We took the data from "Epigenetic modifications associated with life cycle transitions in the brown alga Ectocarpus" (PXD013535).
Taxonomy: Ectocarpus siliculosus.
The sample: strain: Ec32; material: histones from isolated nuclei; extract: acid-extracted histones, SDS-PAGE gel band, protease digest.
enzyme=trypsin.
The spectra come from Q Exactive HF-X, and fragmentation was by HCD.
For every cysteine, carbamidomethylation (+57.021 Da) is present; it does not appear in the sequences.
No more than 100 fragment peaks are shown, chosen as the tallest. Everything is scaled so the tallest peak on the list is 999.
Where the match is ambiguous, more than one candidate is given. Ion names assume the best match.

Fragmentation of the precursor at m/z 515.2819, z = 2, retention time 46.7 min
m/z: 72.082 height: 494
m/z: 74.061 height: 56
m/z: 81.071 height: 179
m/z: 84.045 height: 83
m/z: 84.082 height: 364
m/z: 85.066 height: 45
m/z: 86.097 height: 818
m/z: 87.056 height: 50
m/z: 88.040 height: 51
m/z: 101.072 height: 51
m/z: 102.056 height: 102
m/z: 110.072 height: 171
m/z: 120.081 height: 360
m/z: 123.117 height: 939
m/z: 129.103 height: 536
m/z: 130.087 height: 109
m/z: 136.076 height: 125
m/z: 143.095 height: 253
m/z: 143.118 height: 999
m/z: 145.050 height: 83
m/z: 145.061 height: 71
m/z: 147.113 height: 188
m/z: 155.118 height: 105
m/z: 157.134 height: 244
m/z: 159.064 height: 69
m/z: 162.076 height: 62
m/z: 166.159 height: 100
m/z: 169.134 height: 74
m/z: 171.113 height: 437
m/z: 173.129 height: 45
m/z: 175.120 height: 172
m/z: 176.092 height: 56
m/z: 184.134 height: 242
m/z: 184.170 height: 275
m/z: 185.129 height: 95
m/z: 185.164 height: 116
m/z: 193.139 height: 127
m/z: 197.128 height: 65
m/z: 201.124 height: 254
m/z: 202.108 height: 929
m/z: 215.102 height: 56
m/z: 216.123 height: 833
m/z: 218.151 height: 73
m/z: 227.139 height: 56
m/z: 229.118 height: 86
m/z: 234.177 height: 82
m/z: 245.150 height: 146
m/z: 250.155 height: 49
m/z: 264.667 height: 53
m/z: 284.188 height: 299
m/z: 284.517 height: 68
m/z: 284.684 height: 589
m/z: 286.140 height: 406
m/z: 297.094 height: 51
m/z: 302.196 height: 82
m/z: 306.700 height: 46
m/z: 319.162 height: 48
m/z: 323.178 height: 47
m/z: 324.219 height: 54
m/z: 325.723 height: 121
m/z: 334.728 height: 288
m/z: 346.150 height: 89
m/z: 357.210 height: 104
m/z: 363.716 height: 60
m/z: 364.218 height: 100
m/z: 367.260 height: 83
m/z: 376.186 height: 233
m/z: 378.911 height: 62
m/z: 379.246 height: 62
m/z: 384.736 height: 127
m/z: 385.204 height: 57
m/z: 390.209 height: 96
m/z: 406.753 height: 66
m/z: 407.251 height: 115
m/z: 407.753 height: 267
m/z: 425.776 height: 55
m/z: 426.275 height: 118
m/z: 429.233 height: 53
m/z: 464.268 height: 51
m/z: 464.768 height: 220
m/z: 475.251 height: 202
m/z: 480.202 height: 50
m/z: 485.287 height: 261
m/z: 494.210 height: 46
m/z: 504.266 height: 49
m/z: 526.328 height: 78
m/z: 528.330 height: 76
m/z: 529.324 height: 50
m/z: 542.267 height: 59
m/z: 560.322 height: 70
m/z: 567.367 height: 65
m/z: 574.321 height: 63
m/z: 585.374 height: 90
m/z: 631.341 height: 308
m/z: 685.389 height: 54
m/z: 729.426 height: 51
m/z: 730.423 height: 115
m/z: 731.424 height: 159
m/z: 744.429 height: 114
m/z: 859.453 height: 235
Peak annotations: 143.118: a2, 86.097: Imm-L/I, 129.103: y1-H2O, 72.082: Imm-V, 171.113: b2, 286.140: b3, 84.082: Imm-K-NH3, 631.341: y7, 859.453: y9, 376.186: y4, 475.251: y5, 147.113: y1, 744.429: y8, 130.087: y1-NH3, 574.321: y6, 88.040: Imm-D, 319.162: y3
Likeliest peptide: AVDLGVVGGDK
Match confidence: 99%
Chemical formula: C44H76N12O16 | Precursor mass error: -0.9 ppm | Matched intensity: 32% | Cleavages seen: 8 of 10 | Source protein: Delta-1-pyrroline-5-carboxylate synthase (P5CS, D7G5M6) | Observed mass: 1028.549 Da | Order not fixed by the main ion series: A1-V2, G9-D10